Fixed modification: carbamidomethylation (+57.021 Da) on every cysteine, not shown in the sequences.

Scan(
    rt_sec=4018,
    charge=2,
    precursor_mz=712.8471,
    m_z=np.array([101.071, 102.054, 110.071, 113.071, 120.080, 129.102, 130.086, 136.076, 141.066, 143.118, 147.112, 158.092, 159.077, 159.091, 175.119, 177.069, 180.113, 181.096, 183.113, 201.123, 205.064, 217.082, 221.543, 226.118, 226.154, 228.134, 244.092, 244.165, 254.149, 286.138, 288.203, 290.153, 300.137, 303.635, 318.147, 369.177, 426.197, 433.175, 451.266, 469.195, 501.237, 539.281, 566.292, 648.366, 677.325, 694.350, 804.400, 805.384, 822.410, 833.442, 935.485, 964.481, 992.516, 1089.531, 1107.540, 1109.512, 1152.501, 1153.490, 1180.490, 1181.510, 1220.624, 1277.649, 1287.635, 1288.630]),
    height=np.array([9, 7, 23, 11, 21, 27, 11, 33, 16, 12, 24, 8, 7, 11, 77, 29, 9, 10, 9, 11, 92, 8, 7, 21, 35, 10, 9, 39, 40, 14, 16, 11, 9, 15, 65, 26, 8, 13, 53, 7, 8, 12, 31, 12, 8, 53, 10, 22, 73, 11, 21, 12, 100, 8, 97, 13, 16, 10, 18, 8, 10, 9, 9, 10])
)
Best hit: M[Oxidation]GLDGLQQDYIR - 99%
Molecular formula: C60H97N17O21S; Theoretical neutral mass: 1423.6766 Da; From protein: Calcium-transporting ATPase type 2C member 1 (ATP2C1, P98194); Species: Homo sapiens; Observed mass: 1423.680 Da; Order not shown by the fragments: none
Matched peaks:
| m/z | ion |
|---|---|
| 101.071 | immonium Q |
| 136.076 | immonium Y |
| 141.066 | b2-CH4SO |
| 158.092 | y1-NH3 |
| 175.119 | y1 |
| 177.069 | a2 |
| 205.064 | b2 |
| 244.092 | QD internal |
| 254.149 | b3-CH4SO |
| 286.138 | GLD internal |
| 288.203 | y2 |
| 290.153 | a3 |
| 300.137 | b3-H2O |
| 318.147 | b3 |
| 369.177 | b4-CH4SO |
| 426.197 | b5-CH4SO |
| 433.175 | b4 |
| 451.266 | y3 |
| 539.281 | b6-CH4SO |
| 566.292 | y4 |
| 677.325 | y5-NH3 |
| 694.350 | y5 |
| 804.400 | y6-H2O |
| 805.384 | y6-NH3 |
| 822.410 | y6 |
| 935.485 | y7 |
| 992.516 | y8 |
| 1089.531 | y9-H2O |
| 1107.540 | y9 |
| 1220.624 | y10 |
| 1277.649 | y11 |

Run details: Organisms in this study: Caenorhabditis elegans and Homo sapiens. The digest was prepared with trypsin. Spectra were acquired by HCD fragmentation; the instrument was Q Exactive HF.